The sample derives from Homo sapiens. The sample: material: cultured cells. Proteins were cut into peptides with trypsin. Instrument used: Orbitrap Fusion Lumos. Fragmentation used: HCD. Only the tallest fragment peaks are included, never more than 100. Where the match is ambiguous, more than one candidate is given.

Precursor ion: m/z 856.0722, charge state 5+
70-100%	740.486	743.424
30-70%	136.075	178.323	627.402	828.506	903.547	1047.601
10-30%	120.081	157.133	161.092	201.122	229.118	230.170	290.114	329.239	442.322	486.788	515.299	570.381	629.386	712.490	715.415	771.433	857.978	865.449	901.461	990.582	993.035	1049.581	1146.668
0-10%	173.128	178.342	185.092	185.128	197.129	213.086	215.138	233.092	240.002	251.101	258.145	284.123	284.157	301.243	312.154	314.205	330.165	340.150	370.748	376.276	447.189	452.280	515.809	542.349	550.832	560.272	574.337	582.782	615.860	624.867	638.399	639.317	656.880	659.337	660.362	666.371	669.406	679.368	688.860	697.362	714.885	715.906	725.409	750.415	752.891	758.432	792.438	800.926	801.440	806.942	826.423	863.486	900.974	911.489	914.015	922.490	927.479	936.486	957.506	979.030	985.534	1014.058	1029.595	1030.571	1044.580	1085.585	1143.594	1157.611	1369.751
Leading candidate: (+229.16)-VIQGLYSGVTTVELDTLAAETAATLTTK(+229.16)HPDYAILAA (0.90)
Error: -1.2 ppm
Share of listed intensity explained: 40%
Protein: Ribonucleoside-diphosphate reductase large subunit (RRM1, P23921)
Residues: 43-79
Taxon: Homo sapiens
Neutral mass: 4275.325 Da
Termini: one end was not made by the enzyme
Order taken from the database: T10-L35
Annotated peaks:
740.486 b5
627.402 b4
136.075 immonium Y
1047.601 b8
903.547 b6
230.170 intact tag
1049.581 y18-H2O(2+)
442.322 b2
570.381 b3
1146.668 b9
990.582 b7
161.092 y2
329.239 b1
712.490 a5
312.154 TVE-H2O internal
447.189 PDYA internal
330.165 TVE internal
1029.595 b8-H2O
863.486 y14-H2O(2+)
1085.585 y19-NH3(2+)
560.272 PDYAI internal
985.534 y17-NH3(2+)
1030.571 b8-NH3
258.145 GVT internal
301.243 a1